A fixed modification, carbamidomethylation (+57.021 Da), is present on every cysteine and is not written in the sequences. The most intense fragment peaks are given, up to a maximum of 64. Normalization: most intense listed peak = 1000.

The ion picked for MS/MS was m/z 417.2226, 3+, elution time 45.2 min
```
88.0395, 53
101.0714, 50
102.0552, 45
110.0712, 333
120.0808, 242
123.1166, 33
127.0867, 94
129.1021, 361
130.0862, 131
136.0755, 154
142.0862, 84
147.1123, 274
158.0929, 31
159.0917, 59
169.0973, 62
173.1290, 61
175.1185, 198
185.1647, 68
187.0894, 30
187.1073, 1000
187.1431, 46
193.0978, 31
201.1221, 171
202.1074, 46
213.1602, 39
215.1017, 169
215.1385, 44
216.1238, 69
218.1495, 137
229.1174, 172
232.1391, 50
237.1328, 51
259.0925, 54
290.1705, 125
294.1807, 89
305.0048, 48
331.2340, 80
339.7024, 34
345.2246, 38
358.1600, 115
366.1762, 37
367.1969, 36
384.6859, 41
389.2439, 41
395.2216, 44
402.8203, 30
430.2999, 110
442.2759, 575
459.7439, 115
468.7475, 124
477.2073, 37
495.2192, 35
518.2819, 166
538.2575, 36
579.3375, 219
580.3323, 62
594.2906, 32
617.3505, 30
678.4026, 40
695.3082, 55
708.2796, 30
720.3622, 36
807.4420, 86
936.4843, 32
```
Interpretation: not identified

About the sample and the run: The peptides result from digestion with trypsin. The instrument in this experiment was Q Exactive HF-X; ions were fragmented by HCD.